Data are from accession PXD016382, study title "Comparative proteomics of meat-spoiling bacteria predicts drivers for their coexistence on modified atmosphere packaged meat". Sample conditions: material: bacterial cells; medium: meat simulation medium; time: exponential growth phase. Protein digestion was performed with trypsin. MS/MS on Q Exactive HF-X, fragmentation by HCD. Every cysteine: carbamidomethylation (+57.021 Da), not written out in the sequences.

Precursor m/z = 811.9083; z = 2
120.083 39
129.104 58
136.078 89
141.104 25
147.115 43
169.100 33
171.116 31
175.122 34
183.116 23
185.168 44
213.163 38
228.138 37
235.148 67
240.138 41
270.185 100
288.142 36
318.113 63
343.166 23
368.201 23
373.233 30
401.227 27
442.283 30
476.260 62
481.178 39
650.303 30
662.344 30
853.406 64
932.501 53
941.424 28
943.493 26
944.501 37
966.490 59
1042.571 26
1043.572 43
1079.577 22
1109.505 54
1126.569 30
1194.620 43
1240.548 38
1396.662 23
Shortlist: {"IGVIMGSTSDWPTMK": "99%"}
Elemental formula: C71H115N17O22S2; Calculated monoisotopic mass: 1621.7844 Da; Mass error: +10.9 ppm; Explained intensity: 27%; Cleavages seen: 7 of 14; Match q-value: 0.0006; Observed mass: 1621.802 Da; Residues whose order the peaks leave open: I1-G2, G6-D10, P12-M14
Fragment assignments: 270.19 = b(3) | 476.26 = y(4) | 129.10 = y(1)-H2O | 1109.51 = y(10) | 147.12 = y(1) | 1240.55 = y(11) | 171.12 = b(2) | 662.34 = y(5) | 401.23 = GVIM internal
Probable second peptide in the scan: LNDSDLLTDDDFIK, charge 2, m/z 812.40; its peaks: 228.14 = b(2) | 343.17 = b(3) | 853.41 = y(7) | 966.49 = y(8) | 1079.58 = y(9) | 1396.66 = y(12)